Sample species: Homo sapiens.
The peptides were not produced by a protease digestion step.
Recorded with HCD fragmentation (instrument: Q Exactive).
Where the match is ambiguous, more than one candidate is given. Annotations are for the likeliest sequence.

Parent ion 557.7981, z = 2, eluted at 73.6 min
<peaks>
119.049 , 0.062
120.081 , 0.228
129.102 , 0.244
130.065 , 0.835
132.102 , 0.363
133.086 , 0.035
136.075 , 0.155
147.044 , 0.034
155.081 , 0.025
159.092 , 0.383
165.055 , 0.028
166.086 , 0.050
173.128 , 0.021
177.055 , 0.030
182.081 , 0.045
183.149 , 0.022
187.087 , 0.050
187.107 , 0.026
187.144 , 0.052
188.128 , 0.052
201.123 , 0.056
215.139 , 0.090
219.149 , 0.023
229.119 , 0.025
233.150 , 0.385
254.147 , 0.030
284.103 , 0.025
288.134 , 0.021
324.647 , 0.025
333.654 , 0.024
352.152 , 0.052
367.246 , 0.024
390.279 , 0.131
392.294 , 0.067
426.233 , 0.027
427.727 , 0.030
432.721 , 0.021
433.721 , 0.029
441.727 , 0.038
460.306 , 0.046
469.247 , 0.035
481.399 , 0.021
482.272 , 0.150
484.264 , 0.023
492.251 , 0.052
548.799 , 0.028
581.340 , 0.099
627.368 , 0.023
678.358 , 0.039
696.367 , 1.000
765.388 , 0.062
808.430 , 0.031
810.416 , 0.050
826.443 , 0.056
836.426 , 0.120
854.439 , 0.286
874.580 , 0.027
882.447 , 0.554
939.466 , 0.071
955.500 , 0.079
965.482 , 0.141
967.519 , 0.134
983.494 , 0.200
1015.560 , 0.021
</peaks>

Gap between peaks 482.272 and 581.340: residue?
Taking the difference yields 99.068, in agreement with valine (V), residue mass 99.068.

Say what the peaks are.
mz,ion
132.102,y1 +L
233.150,y2 +T
367.246,b3 +RPL
482.272,b4 +D
581.340,b5 +V
696.367,b6 +D
882.447,b7 +W
441.727,b7 2+
983.494,b8 +T
492.251,b8 2+
215.139,y2-H2O
678.358,b6-H2O
432.721,b7-H2O 2+
965.482,b8-H2O
955.500,a8
201.123,internal-LD-CO
229.119,internal-LD
288.134,internal-WT
159.092,Imm-W

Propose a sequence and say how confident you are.
RPLDVDWTL, probability 99%

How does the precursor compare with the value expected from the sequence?
Using the theoretical m/z of 557.7982, one obtains an error of -0.2 ppm.

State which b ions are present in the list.
b3, b4, b5, b6, b7 and b8.

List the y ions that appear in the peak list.
y1 and y2.

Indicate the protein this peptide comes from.
Uncharacterized protein C15orf39 (C15orf39, Q6ZRI6), residues 153 to 161.